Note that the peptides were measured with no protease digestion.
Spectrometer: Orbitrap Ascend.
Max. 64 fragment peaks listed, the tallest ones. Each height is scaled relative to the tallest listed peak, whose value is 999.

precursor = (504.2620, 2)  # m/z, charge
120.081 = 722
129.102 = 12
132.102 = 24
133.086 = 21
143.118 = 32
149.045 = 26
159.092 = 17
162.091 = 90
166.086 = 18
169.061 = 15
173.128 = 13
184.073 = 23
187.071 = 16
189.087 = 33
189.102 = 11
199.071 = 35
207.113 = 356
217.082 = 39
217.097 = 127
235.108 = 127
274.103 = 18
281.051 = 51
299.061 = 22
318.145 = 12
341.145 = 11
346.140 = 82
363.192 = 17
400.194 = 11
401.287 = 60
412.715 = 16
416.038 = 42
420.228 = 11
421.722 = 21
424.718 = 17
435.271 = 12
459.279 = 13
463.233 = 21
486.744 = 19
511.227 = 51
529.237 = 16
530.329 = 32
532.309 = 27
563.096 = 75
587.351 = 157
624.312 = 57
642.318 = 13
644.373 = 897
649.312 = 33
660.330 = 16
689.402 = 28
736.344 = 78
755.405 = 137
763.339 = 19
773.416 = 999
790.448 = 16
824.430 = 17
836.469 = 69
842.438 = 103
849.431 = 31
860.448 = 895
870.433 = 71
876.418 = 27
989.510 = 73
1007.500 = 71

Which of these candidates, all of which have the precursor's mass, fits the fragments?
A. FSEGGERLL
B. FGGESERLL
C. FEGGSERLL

The answer is FSEGGERLL, option A. The matched b and y ions number 10 for A, 6 for B and 6 for C.

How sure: 99%
Ions assigned: y7+ = 773.416, y6+ = 644.373, y8+ = 860.448, imm(F) = 120.081, a2+ = 207.113, y5+ = 587.351, y7-H2O+ = 755.405, b2-H2O+ = 217.097, b2+ = 235.108, y8-H2O+ = 842.438, b3-H2O+ = 346.140, y3+ = 401.287, internal SE = 217.082, internal SE-H2O = 199.071, internal SE-CO = 189.087, y4+ = 530.329, b8+ = 876.418, y1+ = 132.102, y8-H2O++ = 421.722, b7+ = 763.339, internal SEG = 274.103, internal EG = 187.071, internal EG-H2O = 169.061, internal GGER = 400.194